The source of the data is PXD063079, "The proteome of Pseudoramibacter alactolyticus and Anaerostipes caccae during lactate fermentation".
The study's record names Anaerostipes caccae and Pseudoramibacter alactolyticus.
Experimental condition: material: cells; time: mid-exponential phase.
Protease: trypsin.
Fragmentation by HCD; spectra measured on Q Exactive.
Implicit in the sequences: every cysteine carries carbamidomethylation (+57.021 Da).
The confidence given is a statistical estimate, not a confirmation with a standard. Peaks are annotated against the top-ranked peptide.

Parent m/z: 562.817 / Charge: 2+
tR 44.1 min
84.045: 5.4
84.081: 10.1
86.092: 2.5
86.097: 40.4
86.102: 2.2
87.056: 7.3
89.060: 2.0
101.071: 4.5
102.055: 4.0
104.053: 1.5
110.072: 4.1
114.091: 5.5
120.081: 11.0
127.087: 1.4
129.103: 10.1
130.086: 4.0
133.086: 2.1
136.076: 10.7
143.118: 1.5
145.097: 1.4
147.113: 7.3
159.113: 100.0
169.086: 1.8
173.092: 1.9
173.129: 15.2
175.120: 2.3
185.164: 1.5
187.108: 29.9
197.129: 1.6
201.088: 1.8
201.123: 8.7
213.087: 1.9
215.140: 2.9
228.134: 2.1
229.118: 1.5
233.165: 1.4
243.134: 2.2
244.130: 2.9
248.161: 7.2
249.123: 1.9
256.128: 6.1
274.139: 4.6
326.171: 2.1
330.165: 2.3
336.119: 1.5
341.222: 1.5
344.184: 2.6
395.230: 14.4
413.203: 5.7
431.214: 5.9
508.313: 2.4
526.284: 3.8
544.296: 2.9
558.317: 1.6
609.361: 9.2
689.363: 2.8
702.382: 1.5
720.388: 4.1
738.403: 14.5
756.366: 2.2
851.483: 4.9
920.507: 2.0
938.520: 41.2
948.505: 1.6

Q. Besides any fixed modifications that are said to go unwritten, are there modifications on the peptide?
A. None to report.

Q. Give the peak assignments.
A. 147.113 [y1], 248.161 [y2], 395.230 [y3], 508.313 [y4], 609.361 [y5], 738.403 [y6], 851.483 [y7], 938.520 [y8], 187.108 [b2], 274.139 [b3], 129.103 [y1-H2O], 130.086 [y1-NH3], 720.388 [y6-H2O], 920.507 [y8-H2O], 256.128 [b3-H2O], 159.113 [a2], 173.129 [internal-SL-CO], 197.129 [internal-TI-H2O], 201.123 [internal-SL], 215.140 [internal-TI], 243.134 [internal-LE], 249.123 [internal-FT], 326.171 [internal-LET-H2O], 330.165 [internal-SLE], 344.184 [internal-LET], 431.214 [internal-SLET], 84.045 [immonium E-H2O], 84.081 [immonium K-NH3], 86.097 [immonium L/I], 102.055 [immonium E], 120.081 [immonium F]

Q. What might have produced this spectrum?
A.
- SVSLETIFTK (firm)

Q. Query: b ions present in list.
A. b2 and b3.